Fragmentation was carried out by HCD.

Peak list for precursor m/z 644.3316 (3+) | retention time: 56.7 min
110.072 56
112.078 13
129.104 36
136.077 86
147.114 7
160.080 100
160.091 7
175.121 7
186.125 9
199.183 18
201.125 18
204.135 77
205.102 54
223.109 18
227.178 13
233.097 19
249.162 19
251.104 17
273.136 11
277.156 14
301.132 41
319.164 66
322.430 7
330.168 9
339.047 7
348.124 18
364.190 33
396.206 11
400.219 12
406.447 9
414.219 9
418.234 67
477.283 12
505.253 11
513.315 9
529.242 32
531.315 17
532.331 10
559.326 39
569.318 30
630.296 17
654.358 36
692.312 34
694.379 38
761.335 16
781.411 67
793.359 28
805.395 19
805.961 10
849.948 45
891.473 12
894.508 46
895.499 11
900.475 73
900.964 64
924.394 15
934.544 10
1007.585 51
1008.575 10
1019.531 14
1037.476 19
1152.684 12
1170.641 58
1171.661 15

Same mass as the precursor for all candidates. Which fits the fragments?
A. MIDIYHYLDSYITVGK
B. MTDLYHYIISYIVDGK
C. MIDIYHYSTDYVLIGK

B, that is, MTDLYHYIISYIVDGK. Totals of matched b and y ions: 3 for A, 18 for B and 3 for C.

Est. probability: 0.99
Explained peaks:
Imm-H	110.07
y1-H2O	129.10
Imm-Y	136.08
y1	147.11
y2-H2O	186.13
II-CO internal	199.18
IS internal	201.13
y2	204.14
a2	205.10
SY-CO internal	223.11
II internal	227.18
b2	233.10
LY-CO internal	249.16
SY internal	251.10
YH-CO internal	273.14
LY internal	277.16
YH internal	301.13
y3	319.16
TDL internal	330.17
b3	348.12
ISY internal	364.19
y4-H2O	400.22
LYH internal	414.22
y4	418.23
y5-H2O	513.32
DLYH internal	529.24
y5	531.32
y11++	654.36
y6	694.38
b6	761.34
y7	781.41
y14++	849.95
y15-H2O++	891.47
y8	894.51
y15++	900.48
b7	924.39
y9	1007.59
b8	1037.48
y10	1170.64